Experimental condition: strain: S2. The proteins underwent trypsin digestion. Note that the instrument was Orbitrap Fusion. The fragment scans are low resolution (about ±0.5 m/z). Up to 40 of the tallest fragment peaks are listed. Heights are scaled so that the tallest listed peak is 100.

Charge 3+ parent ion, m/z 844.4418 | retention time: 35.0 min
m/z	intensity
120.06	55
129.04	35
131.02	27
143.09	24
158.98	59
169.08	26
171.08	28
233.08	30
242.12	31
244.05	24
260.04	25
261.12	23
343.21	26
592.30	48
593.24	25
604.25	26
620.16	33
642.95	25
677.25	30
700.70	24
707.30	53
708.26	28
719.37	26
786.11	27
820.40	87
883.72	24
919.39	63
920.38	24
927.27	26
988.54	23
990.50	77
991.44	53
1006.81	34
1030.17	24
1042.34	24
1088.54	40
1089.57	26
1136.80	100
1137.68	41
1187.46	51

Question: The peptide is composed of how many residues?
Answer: 23 residues long.

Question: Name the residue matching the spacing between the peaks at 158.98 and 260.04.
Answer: The difference is 101.06, which corresponds to threonine (T), residue mass 101.05.

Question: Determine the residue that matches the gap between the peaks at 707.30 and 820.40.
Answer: A residue mass of 113.08, that of leucine or isoleucine (L/I), matches the observed gap of 113.10.

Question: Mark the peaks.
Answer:
- 620.16: y5
- 707.30: y6
- 820.40: y7
- 919.39: y8
- 990.50: y9
- 1089.57: y10
- 883.72: y16^2
- 1006.81: y18^2
- 1088.54: y19^2
- 1136.80: y20^2
- 1187.46: y21^2
- 158.98: b2
- 260.04: b3
- 242.12: b3-18
- 131.02: a2
- 120.06: Imm-F
- 708.26: y6 13C
- 920.38: y8 13C
- 991.44: y9 13C

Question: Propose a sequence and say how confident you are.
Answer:
#1 SATPYMDLGHLQQVAVISNLFAR (confidence 99%)

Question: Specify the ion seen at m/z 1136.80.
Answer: The signal at m/z 1136.80 corresponds to y20^2, namely the last 20 residues (PYMDLGHLQQVAVISNLFAR), charge 2+.

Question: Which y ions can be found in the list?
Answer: y5, y6, y7, y8, y9, y10, y16, y18, y19, y20 and y21.